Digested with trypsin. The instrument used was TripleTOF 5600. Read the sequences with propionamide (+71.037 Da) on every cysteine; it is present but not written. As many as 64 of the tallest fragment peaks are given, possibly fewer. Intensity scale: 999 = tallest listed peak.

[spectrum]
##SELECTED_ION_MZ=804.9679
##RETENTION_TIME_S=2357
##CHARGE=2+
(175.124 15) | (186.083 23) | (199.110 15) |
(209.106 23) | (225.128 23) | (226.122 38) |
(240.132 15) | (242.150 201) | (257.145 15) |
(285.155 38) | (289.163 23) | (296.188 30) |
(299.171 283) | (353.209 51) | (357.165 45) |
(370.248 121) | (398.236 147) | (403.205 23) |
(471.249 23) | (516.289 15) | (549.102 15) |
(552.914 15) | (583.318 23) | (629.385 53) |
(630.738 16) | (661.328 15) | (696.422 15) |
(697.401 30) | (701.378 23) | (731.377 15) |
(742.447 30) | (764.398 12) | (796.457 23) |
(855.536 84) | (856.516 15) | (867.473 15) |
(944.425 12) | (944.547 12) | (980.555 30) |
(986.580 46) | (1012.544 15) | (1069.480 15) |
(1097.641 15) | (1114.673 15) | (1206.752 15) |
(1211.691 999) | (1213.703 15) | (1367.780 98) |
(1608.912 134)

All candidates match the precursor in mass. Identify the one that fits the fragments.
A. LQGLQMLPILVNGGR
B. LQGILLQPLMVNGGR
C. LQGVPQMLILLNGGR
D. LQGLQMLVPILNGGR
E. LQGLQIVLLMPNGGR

C, LQGVPQMLILLNGGR.

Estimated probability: 99%
Peak labels: 289.163 = y3 | 403.205 = y4 | 516.289 = y5 | 742.447 = y7 | 855.536 = y8 | 986.580 = y9 | 1211.691 = y11 | 1367.780 = y13 | 242.150 = b2 | 299.171 = b3 | 398.236 = b4 | 867.473 = b8 | 980.555 = b9 | 225.128 = b2-NH3 | 796.457 = p-NH3^2 | 1608.912 = p | 285.155 = QGV internal